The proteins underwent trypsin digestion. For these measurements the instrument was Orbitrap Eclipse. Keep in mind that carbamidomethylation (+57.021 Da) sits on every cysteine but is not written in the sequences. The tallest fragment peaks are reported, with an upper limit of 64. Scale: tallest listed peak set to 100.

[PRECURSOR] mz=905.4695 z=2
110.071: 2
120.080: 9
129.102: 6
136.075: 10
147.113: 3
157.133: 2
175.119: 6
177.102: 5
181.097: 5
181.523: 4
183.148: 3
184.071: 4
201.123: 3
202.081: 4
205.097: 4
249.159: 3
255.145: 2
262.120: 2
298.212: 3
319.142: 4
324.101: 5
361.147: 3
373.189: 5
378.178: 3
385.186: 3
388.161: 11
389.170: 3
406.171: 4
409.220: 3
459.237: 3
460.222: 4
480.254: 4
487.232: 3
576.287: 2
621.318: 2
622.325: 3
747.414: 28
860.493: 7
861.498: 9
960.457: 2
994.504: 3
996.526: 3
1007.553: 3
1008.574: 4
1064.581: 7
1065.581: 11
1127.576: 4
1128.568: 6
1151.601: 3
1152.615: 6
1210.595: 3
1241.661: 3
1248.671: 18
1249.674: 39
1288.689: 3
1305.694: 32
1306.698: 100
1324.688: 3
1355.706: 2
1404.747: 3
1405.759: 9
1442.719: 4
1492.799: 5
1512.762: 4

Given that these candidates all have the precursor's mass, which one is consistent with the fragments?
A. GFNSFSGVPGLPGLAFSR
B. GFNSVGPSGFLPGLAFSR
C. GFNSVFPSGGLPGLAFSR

Answer: B

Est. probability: 0.99
Identified fragments: 120.080 [immonium F]; 175.119 [y1]; 177.102 [a2]; 205.097 [b2]; 319.142 [b3]; 378.178 [a4]; 388.161 [b4-H2O]; 406.171 [b4]; 409.220 [y3]; 480.254 [y4]; 487.232 [b5-H2O]; 747.414 [y7]; 860.493 [y8]; 1007.553 [y9]; 1064.581 [y10]; 1151.601 [y11]; 1248.671 [y12]; 1288.689 [y13-NH3]; 1305.694 [y13]; 1404.747 [y14]